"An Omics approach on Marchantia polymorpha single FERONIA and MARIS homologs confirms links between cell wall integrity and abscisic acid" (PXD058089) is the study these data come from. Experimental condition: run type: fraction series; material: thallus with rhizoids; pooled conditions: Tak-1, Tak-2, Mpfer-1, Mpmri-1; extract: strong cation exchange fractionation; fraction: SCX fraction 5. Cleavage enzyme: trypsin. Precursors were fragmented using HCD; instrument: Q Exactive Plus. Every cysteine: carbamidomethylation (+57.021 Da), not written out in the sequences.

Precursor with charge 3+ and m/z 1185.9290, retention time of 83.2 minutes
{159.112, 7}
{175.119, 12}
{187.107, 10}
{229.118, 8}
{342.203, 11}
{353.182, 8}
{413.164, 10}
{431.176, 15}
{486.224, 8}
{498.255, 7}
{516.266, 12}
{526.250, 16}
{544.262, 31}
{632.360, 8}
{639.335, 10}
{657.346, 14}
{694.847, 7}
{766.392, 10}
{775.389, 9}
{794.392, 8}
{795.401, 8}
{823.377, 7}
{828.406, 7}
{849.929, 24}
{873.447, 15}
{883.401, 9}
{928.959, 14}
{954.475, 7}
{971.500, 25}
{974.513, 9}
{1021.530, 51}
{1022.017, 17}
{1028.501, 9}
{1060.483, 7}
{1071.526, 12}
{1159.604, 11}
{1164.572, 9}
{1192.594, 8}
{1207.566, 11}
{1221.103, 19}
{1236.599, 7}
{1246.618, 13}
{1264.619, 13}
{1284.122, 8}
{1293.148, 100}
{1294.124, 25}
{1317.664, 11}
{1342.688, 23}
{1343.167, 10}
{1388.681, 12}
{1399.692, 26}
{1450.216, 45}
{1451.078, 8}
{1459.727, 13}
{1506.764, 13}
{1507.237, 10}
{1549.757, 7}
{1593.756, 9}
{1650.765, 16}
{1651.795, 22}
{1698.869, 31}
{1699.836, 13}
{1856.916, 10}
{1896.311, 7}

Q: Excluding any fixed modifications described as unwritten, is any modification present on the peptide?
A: None.

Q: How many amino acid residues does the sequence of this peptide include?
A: Peptide length = 40 residues.

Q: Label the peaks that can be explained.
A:
a2	159.112
b2	187.107
int(VE)	229.118
int(DLI)	342.203
b4-H2O	413.164
b4	431.176
y4-NH3	516.266
b5-H2O	526.250
b5	544.262
y5	632.360
b6-H2O	639.335
b6	657.346
y15^2+	694.847
y19^2+	849.929
y21^2+	928.959
b9-NH3	954.475
b9	971.500
y9	974.513
y23^2+	1022.017
y12	1159.604
y28^2+	1192.594
y29^2+	1221.103
y13	1246.618
y30^2+	1264.619
y31-H2O^2+	1284.122
y31^2+	1293.148
y14	1317.664
y32^2+	1342.688
y15	1388.681
y33^2+	1399.692
y34^2+	1450.216
y16	1459.727
y35^2+	1506.764
y19	1698.869
b19	1699.836
y21	1856.916

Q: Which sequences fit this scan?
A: SVEDLITNVGSGGGGAVSVSAPAAAAASGGAAAAEVKEEK
ID confidence: near certain

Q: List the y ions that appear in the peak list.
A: y5, y9, y12, y13, y14, y15, y16, y19, y21, y23, y28, y29, y30, y31, y32, y33, y34 and y35.

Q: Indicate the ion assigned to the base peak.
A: What appears at m/z 1293.148 is y31^2+, namely the last 31 residues (GSGGGGAVSVSAPAAAAASGGAAAAEVKEEK), charge 2+.

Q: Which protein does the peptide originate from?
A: 60S acidic ribosomal protein P1 (AXG93_1335s1480, A0A176W912), residues 165 to 204 (not unique: other genes encoding it, 1).

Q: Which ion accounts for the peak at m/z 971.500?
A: m/z 971.500: b9, the first 9 residues (SVEDLITNV), charge 1+.